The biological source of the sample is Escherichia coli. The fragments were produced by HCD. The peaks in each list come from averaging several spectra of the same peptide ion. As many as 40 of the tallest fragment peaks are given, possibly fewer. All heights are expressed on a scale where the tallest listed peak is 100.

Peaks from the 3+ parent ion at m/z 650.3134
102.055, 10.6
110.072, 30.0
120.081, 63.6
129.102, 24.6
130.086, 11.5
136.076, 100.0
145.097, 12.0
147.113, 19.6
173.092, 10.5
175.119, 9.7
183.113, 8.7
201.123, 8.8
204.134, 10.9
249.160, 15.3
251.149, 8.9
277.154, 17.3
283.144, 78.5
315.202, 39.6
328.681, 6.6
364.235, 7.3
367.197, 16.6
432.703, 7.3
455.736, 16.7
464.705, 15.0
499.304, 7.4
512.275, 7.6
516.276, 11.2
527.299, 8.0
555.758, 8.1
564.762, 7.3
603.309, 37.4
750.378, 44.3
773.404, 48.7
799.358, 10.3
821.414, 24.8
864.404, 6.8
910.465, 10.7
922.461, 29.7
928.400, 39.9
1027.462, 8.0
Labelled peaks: 102.055 (immonium E); 110.072 (immonium H); 120.081 (immonium F); 129.102 (y1-H2O); 130.086 (y1-NH3); 145.097 (int TA-CO); 147.113 (y1); 173.092 (int TA); 201.123 (y2-NH3); 251.149 (int LH); 283.144 (int NPA); 315.202 (y3); 364.235 (b3); 464.705 (b8++); 516.276 (y5); 555.758 (b10-H2O++); 564.762 (b10++); 603.309 (y6); 750.378 (y7); 799.358 (b7); 821.414 (y8); 864.404 (b8-CH4SO); 922.461 (y9); 928.400 (b8); 1027.462 (b9)
Call: LLHAM(ox)GC(cam)EVTAFSSNPAK
Posterior probability: 0.99
Competing matches: none
PTMs: oxidation on M5 and carbamidomethylation on C7
Theoretical neutral mass: 1947.9183 Da
Protein: Aldehyde reductase Ahr (ahr, P27250)
Protein positions: 187-204
Organism: Escherichia coli